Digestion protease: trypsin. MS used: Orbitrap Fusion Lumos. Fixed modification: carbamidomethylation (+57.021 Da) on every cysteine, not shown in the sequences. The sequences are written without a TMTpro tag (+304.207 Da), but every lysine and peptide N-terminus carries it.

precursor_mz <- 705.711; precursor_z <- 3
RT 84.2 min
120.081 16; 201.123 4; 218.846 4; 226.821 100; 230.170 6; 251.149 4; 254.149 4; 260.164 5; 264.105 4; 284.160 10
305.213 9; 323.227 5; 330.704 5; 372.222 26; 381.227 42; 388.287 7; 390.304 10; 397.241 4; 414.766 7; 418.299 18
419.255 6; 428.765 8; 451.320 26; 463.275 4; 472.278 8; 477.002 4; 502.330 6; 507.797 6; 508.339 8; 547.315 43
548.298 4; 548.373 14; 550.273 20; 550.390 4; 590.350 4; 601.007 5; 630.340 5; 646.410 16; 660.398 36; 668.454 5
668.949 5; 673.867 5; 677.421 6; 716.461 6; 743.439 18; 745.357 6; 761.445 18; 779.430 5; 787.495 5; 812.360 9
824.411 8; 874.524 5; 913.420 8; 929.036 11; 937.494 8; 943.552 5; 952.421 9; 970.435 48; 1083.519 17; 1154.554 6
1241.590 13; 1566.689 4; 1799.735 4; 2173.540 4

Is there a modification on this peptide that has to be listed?
The answer is no.

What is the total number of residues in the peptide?
It has 17 residues.

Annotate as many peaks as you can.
[(550.273, "y4"), (812.360, "y6 +FD"), (913.420, "y7 +T"), (970.435, "y8 +G"), (1083.519, "y9 +L"), (1154.554, "y10 +A"), (1241.590, "y11 +S"), (419.255, "b2 +GG"), (547.315, "b3 +Q"), (660.398, "b4 +I"), (761.445, "b5 +T"), (874.524, "b6 +L"), (952.421, "y8-H2O"), (743.439, "b5-H2O"), (943.552, "b7-H2O"), (120.081, "Imm-F"), (305.213, "tag ion")]

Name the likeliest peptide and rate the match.
GGQITLSALGTFDNFNR
P(correct): 0.99